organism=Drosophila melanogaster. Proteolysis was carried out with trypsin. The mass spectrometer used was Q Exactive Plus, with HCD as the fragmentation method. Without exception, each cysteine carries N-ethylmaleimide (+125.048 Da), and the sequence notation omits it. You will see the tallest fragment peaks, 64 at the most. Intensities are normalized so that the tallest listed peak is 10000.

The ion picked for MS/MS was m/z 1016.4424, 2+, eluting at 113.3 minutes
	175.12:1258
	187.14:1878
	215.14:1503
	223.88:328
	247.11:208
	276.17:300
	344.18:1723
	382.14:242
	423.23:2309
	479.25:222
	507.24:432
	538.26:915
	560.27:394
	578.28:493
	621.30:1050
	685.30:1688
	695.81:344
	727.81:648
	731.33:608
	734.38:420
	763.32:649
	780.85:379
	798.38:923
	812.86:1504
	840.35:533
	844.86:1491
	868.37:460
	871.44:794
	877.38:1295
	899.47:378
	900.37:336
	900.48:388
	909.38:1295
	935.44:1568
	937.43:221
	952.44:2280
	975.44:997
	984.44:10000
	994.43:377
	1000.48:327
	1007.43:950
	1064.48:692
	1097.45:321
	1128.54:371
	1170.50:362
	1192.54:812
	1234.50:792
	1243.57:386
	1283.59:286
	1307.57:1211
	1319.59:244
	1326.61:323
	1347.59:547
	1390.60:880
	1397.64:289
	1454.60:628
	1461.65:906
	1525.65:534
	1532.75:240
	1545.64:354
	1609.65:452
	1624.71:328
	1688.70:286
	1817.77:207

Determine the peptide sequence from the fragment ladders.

The 2+ precursor ion, m/z 1016.4424, has neutral mass 2030.870 Da.

Here is the y series, read from the C-terminus and starting from water plus a proton (19.018):
y1 175.12: +156.10 = R
y2 276.17: +101.05 = T
y3 423.23: +147.06 = F
y4 538.26: +115.03 = D
y5 685.30: +147.04 = M(+15.99)
y6 798.38: +113.08 = L/I
y7 935.44: +137.06 = H
y8 1064.48: +129.04 = E
y9 1192.54: +128.06 = Q
y10 1307.57: +115.03 = D
y11 1454.60: +147.03 = M(+15.99)
y12 1525.65: +71.05 = A
y13 1688.70: +163.05 = Y
What is left from the last y ion to MH+: 343.18 = unidentified residues

b fragments, read from the N-terminus, starting with one proton (1.007):
b2 215.14: +214.13 = maybe L/I + T; order not shown
b3 344.18: +129.04 = E
b4 507.24: +163.06 = Y
b5 578.28: +71.04 = A
b7 840.35: +262.07 = maybe D + M(+15.99), or M + M; order not shown
b9 1097.45: +257.10 = maybe A + W, or E + Q; order not shown
b10 1234.50: +137.05 = H
b11 1347.59: +113.09 = L/I
b13 1609.65: +262.06 = maybe D + M(+15.99); order not shown
MH+ - H2O - last b ion: 404.22 = unidentified residues

These steps get as far as [gap 214.13]EYAM(ox)DQEHLM(ox)DFTR, leaving the gaps open. Read L as L or I.

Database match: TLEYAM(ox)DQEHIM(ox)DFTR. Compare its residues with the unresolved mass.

214.13 = TL (calculated 214.132)
The peptide's calculated mass is 2030.871 Da.

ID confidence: confident, 99%
Peak labels:
y1	175.12
y2	276.17
y3	423.23
y4	538.26
y5	685.30
y6	798.38
y7	935.44
y8	1064.48
y9	1192.54
y10	1307.57
y11	1454.60
y11^2+	727.81
y12	1525.65
y12^2+	763.32
y13	1688.70
y13^2+	844.86
y14^2+	909.38
b2	215.14
b3	344.18
b4	507.24
b5	578.28
b7	840.35
b9	1097.45
b10	1234.50
b11	1347.59
b13	1609.65
y5-64	621.30
y6-64	734.38
y7-64	871.44
y8-64	1000.48
y9-64	1128.54
y10-64	1243.57
y11-64	1390.60
y11-64^2+	695.81
y12-64	1461.65
y12-64^2+	731.33
y13-64	1624.71
y13-64^2+	812.86
y14-64^2+	877.38
y14-18^2+	900.37
b5-18	560.27
b10-64	1170.50
b11-64	1283.59
b13-64	1545.64
a2	187.14
a4	479.25
a11	1319.59
precursor-64^2+	984.44
precursor-18^2+	1007.43
int. YAM(ox)	382.14